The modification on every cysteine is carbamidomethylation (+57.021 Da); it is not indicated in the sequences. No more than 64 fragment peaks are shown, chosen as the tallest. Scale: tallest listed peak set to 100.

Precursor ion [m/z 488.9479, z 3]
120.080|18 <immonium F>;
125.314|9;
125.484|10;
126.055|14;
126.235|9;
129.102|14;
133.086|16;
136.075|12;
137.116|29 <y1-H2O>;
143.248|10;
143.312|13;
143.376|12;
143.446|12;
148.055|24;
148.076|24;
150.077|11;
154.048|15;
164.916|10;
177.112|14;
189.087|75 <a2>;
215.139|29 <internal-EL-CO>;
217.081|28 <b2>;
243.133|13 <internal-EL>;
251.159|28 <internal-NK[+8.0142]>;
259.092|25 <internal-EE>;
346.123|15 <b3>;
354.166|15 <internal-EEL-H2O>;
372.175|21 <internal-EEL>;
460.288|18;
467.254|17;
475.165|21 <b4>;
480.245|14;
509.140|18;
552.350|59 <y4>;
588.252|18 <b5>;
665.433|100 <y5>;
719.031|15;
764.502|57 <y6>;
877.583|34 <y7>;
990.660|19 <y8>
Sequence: SEEELLVIFNK[+8.0142]K[+8.0142]
How sure: 99%
Runners-up: none
Modified residues: a heavy SILAC label on K11 and a heavy SILAC label on K12
Monoisotopic mass: 1463.8206 Da
Mass error: +0.8 ppm
Bond coverage: 7 of 11
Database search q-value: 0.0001
Source protein: Cell growth-regulating nucleolar protein (LYAR, Q9NX58)
Residues: 350-361
Measured neutral mass: 1463.822 Da

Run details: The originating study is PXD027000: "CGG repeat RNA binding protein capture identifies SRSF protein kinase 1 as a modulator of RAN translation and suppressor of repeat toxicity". Sample from Homo sapiens. Conditions of this sample: strain: HEK293T; material: cells; extract: FLAG pull-down of PP7-tagged RNA. The digesting enzyme was trypsin. For these measurements the instrument was Orbitrap Fusion and fragmentation was done by HCD.